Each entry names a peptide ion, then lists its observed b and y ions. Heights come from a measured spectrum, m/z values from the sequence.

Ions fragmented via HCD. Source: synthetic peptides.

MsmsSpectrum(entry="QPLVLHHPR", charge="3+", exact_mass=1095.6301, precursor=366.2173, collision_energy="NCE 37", MZ=np.array([175.119, 205.119, 226.119, 272.172, 273.648, 330.190, 379.725, 409.231, 436.267, 546.290, 659.374, 758.442, 871.526]), RelativeIntensity=np.array([63, 14, 1, 100, 38, 7, 2, 68, 2, 38, 23, 7, 1]), ion=["y1", "y3²⁺", "b2", "y2", "y4²⁺", "y5²⁺", "y6²⁺", "y3", "y7²⁺", "y4", "y5", "y6", "y7"])

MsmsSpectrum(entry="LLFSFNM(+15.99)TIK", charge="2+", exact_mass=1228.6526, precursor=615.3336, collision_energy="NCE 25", MZ=np.array([147.113, 227.175, 260.197, 361.245, 374.244, 385.199, 428.715, 461.276, 502.250, 508.280, 558.792, 608.344, 622.323, 722.387, 769.391, 856.423, 970.470, 1003.492, 1083.554, 1116.576]), RelativeIntensity=np.array([4, 51, 1, 1, 8, 1, 1, 3, 53, 2, 6, 1, 9, 1, 17, 48, 1, 100, 1, 5]), ion=["y1", "b2", "y2", "y3", "b3", "y6²⁺", "y7²⁺", "b4", "y8²⁺", "y4", "y9²⁺", "b5", "y5", "b6", "y6", "y7", "b8", "y8", "b9", "y9"])

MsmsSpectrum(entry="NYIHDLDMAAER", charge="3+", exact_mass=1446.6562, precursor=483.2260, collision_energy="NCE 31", MZ=np.array([175.119, 188.103, 223.622, 278.114, 289.142, 304.162, 375.199, 391.198, 436.201, 446.236, 528.257, 529.240, 577.276, 585.782, 643.283, 667.314, 692.303, 756.367, 805.387, 871.394, 920.414, 1002.435]), RelativeIntensity=np.array([23, 2, 4, 5, 5, 17, 88, 1, 2, 100, 4, 42, 36, 14, 7, 4, 21, 3, 9, 26, 26, 3]), ion=["y1", "y3²⁺", "y4²⁺", "b2", "y5²⁺", "y2", "y3", "b3", "b7²⁺", "y4", "b4", "y9²⁺", "y5", "y10²⁺", "b5", "y11²⁺", "y6", "b6", "y7", "b7", "y8", "b8"])

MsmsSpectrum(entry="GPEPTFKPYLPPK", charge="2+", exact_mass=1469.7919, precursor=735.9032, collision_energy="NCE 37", MZ=np.array([147.113, 155.081, 244.166, 284.124, 341.218, 454.302, 594.345, 629.293, 714.419, 757.388, 842.513, 1017.504, 1090.630, 1130.588, 1187.682]), RelativeIntensity=np.array([13, 32, 53, 13, 100, 5, 5, 6, 18, 5, 6, 4, 8, 13, 9]), ion=["y1", "b2", "y2", "b3", "y3", "y4", "y10²⁺", "b6", "y6", "b7", "y7", "b9", "y9", "b10", "y10"])

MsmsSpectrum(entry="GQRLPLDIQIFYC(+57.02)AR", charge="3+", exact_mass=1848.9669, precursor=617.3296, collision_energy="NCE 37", MZ=np.array([175.119, 186.087, 246.156, 276.666, 285.129, 333.208, 342.188, 358.663, 390.722, 406.187, 447.264, 455.272, 511.293, 569.250, 665.409, 698.358, 716.318, 780.436, 829.403, 893.520, 957.461, 1021.579, 1070.545, 1134.663, 1185.572]), RelativeIntensity=np.array([11, 2, 5, 5, 1, 2, 10, 2, 13, 13, 6, 11, 4, 37, 9, 1, 76, 100, 48, 14, 17, 17, 1, 2, 1]), ion=["y1", "b2", "y2", "b5²⁺", "y4²⁺", "b6²⁺", "b3", "y5²⁺", "b7²⁺", "y3", "b8²⁺", "b4", "b9²⁺", "y4", "b6", "y11²⁺", "y5", "b7", "y6", "b8", "y7", "b9", "y8", "b10", "y9"])

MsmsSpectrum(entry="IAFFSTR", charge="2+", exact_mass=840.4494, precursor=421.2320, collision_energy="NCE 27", MZ=np.array([175.119, 185.128, 255.637, 276.167, 329.171, 332.197, 363.199, 364.690, 479.265, 510.267, 657.336, 728.373]), RelativeIntensity=np.array([3, 32, 1, 2, 7, 4, 21, 1, 1, 35, 100, 56]), ion=["y1", "b2", "y4²⁺", "y2", "y5²⁺", "b3", "y3", "y6²⁺", "b4", "y4", "y5", "y6"])

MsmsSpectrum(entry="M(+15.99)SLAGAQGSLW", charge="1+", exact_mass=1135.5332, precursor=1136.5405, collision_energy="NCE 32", MZ=np.array([205.097, 235.075, 318.181, 348.159, 405.213, 419.196, 462.235, 476.217, 547.254, 590.293, 661.330, 675.313, 718.352, 732.334, 789.389, 819.367, 932.451]), RelativeIntensity=np.array([24, 66, 19, 100, 1, 36, 5, 18, 26, 19, 5, 14, 4, 11, 3, 7, 1]), ion=["y1", "b2", "y2", "b3", "y3", "b4", "y4", "b5", "b6", "y5", "y6", "b7", "y7", "b8", "y8", "b9", "b10"])

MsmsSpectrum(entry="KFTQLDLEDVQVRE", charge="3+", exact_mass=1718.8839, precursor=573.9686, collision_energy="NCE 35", MZ=np.array([148.060, 266.148, 276.171, 315.682, 367.198, 377.218, 403.230, 488.261, 505.277, 531.289, 618.361, 630.357, 659.338, 733.388, 745.384, 786.923, 846.472, 874.427, 975.515, 987.511, 1090.542]), RelativeIntensity=np.array([74, 5, 9, 5, 5, 6, 46, 10, 18, 100, 15, 47, 3, 80, 90, 6, 25, 34, 5, 8, 28]), ion=["y1", "y4²⁺", "b2", "y5²⁺", "b6²⁺", "b3", "y3", "b8²⁺", "b4", "y4", "b5", "y5", "b11²⁺", "b6", "y6", "b13²⁺", "b7", "y7", "b8", "y8", "b9"])

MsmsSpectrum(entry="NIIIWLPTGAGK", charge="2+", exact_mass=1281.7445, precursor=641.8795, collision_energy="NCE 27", MZ=np.array([147.113, 204.134, 228.134, 275.171, 332.193, 341.218, 415.232, 433.241, 454.302, 471.774, 528.316, 530.293, 584.858, 640.382, 643.377, 753.466, 829.457, 942.541, 1055.625, 1079.625]), RelativeIntensity=np.array([1, 3, 100, 1, 3, 85, 3, 2, 18, 2, 3, 70, 1, 8, 33, 4, 83, 73, 61, 1]), ion=["y1", "y2", "b2", "y3", "y4", "b3", "y8²⁺", "y5", "b4", "y9²⁺", "y10²⁺", "y6", "y11²⁺", "b5", "y7", "b6", "y8", "y9", "y10", "b10"])

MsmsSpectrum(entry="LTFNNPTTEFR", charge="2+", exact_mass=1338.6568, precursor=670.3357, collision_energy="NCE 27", MZ=np.array([175.119, 215.139, 322.187, 362.207, 375.693, 432.714, 451.230, 476.250, 489.736, 552.278, 563.270, 590.293, 613.794, 653.325, 687.346, 750.378, 788.394, 864.421, 889.441, 978.464, 1018.484, 1125.532, 1165.552, 1226.580]), RelativeIntensity=np.array([7, 18, 16, 1, 4, 4, 7, 6, 2, 9, 13, 11, 5, 14, 1, 100, 1, 26, 1, 26, 1, 20, 1, 4]), ion=["y1", "b2", "y2", "b3", "y6²⁺", "y7²⁺", "y3", "b4", "y8²⁺", "y4", "y9²⁺", "b5", "y10²⁺", "y5", "b6", "y6", "b7", "y7", "b8", "y8", "b9", "y9", "b10", "y10"])